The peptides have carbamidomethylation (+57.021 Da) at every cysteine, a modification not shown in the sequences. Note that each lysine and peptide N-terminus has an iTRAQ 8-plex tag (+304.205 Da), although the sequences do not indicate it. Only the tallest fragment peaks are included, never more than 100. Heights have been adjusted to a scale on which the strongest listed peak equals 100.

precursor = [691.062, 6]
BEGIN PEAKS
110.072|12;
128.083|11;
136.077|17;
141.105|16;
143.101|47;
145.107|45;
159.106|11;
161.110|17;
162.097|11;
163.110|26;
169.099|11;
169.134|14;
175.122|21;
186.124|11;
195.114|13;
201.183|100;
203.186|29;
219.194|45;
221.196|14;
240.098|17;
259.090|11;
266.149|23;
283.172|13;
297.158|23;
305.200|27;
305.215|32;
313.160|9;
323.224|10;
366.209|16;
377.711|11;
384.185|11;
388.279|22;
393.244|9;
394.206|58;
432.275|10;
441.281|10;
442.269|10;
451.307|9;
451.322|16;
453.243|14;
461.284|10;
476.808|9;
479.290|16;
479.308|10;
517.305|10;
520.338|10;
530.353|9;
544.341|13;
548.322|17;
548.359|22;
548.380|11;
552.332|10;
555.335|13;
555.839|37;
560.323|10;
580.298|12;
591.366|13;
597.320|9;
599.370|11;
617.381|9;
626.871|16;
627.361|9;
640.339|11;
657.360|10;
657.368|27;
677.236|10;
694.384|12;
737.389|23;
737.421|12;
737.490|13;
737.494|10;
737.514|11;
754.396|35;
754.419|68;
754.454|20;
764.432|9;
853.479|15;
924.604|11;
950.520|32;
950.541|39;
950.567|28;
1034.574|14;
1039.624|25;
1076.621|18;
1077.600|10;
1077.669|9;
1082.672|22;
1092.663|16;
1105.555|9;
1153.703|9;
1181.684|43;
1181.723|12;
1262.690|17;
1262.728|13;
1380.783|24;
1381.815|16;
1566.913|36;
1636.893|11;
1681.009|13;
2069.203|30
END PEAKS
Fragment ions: [(175.122, "y1"), (560.323, "y5"), (657.368, "y6"), (754.419, "y7"), (377.711, "y7++"), (853.479, "y8"), (950.541, "y9"), (1566.913, "y12"), (737.514, "b1"), (441.281, "b3++"), (476.808, "b4++"), (1039.624, "b5"), (555.839, "b6++"), (1181.723, "b7"), (591.366, "b7++"), (626.871, "b8++"), (1380.783, "b9"), (1636.893, "b11"), (2069.203, "b12"), (640.339, "y6-NH3"), (737.389, "y7-NH3"), (432.275, "b3-H2O++"), (1092.663, "b6-H2O"), (266.149, "internal PPA"), (384.185, "internal PSQA"), (394.206, "internal PPAQ"), (305.215, "cleaved tag")]
Candidates:
#1 KGSASAAAQQQKPPAQLPSKPVPPSQAVR (99%)
Mods: only the fixed ones
Molecular formula: C155[13C]28H310N52[15N]4O51
Share of listed intensity explained: 33%
Bond coverage: 17 of 28
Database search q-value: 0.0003
Source protein: Hyaluronan/mRNA-binding protein domain-containing protein (Ahy_B09g095376, A0A444XDN9)
Residues: 36-64
Taxon: Arachis hypogaea

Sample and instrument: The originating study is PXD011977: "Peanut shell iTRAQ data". The sample is from Arachis hypogaea. The sample: run type: fraction series; material: shell; extract: high-pH reversed-phase peptide fraction; itraq channels: mixed treatment conditions. Digestion protease: trypsin. The instrument in this experiment was TripleTOF 5600.